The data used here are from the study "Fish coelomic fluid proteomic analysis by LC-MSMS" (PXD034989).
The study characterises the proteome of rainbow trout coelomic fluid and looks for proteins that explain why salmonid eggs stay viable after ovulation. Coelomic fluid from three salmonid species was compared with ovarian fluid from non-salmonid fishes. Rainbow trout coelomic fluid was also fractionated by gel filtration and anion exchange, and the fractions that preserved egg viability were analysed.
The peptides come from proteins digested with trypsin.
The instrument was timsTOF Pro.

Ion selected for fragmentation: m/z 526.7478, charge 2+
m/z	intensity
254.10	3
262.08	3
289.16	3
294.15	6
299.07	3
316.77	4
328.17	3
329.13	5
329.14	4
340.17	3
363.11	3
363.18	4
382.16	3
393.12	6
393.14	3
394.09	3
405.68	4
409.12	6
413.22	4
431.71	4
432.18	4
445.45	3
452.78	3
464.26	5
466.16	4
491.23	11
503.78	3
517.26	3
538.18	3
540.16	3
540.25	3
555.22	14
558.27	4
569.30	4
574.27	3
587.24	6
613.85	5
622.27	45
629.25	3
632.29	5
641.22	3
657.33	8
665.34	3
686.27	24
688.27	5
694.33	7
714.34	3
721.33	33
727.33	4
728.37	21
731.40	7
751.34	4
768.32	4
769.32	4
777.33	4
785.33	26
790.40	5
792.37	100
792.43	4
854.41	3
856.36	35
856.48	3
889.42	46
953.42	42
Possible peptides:
* VPAVMM(+15.99)NM(+15.99)K | 0.98
PTMs: oxidation on M6 and oxidation on M8; Elemental formula: C43H77N11O13S3; Calculated mass: 1051.4864 Da; Mass error: -5.1 ppm; Matched intensity: 58%; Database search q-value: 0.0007; From protein: Thyroxine-binding globulin (LOC116065880, A0A8C9YIC8); Protein positions: 242-250
Fragment annotation: 294.15 is y2, 393.12 is MM(+15.99)N internal, 409.12 is M(+15.99)NM(+15.99) internal, 491.23 is y4-CH4SO, 540.16 is MM(+15.99)NM(+15.99) internal, 555.22 is y4, 686.27 is y5, 721.33 is y6-CH4SO, 785.33 is y6, 792.37 is y7-CH4SO, 856.36 is y7, 889.42 is y8-CH4SO, 953.42 is y8